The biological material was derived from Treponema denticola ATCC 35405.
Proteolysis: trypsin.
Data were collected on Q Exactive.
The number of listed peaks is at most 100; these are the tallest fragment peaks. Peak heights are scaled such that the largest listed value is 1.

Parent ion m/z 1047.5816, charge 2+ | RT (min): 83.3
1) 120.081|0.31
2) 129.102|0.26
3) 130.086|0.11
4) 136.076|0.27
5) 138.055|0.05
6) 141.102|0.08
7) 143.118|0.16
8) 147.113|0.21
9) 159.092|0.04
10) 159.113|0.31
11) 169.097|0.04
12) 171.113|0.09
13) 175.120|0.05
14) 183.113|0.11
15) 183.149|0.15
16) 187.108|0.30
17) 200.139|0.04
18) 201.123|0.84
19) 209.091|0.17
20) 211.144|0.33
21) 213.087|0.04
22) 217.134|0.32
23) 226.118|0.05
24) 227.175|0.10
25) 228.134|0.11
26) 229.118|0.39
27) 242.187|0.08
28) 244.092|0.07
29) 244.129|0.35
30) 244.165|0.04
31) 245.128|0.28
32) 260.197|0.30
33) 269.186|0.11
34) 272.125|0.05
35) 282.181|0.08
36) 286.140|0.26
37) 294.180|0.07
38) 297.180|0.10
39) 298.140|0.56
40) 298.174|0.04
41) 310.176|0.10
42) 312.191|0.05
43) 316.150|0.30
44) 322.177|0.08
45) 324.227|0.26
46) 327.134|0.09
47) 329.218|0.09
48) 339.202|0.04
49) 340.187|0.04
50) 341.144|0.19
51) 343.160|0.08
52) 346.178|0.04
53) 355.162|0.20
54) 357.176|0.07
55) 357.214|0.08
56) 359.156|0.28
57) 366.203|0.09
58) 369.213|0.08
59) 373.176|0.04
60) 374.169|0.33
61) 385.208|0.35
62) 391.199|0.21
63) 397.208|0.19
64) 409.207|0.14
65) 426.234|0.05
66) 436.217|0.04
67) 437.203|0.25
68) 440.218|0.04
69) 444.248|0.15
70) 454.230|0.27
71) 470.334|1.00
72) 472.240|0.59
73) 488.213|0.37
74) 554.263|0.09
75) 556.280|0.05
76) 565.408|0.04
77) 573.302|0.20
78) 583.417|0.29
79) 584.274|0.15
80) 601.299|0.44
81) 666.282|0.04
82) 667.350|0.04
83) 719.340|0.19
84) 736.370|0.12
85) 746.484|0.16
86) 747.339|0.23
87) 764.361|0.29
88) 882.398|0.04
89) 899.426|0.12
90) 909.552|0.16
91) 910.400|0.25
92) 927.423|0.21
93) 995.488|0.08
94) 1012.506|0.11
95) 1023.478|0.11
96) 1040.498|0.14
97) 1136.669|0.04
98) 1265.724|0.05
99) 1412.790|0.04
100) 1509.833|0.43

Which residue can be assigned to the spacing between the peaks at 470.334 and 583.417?
The observed gap, 113.083, agrees with the residue mass of leucine or isoleucine (L/I), 113.084.

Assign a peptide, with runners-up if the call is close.
DISVGIPFENLYYLPLLK (0.99)

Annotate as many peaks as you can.
y1 at 147.11; y2 at 260.20; y4 at 470.33; y5 at 583.42; y6 at 746.48; y7 at 909.55; y9 at 1136.67; y10 at 1265.72; y11 at 1412.79; y12 at 1509.83; b2 at 229.12; b3 at 316.15; b5 at 472.24; y1-H2O at 129.10; y1-NH3 at 130.09; y2-H2O at 242.19; b3-H2O at 298.14; b4-H2O at 397.21; b5-H2O at 454.23; a2 at 201.12; a5 at 444.25; SVG-H2O internal at 226.12; SVG internal at 244.13; LPL internal at 324.23; ENL internal at 357.18; ISVG internal at 357.21; PFE internal at 374.17; NLY internal at 391.20; LYY internal at 440.22; PFEN internal at 488.21; NLYY internal at 554.26; PFENL internal at 601.30; PFENLY internal at 764.36; imm. F at 120.08; imm. Y at 136.08

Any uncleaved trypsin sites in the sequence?
No, none.

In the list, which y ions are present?
y1, y2, y4, y5, y6, y7, y9, y10, y11 and y12.

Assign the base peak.
The peak at m/z 470.334 belongs to y4, i.e. the last 4 residues (PLLK), charge 1+.

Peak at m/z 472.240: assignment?
m/z 472.240 represents b5, namely the first 5 residues (DISVG), charge 1+.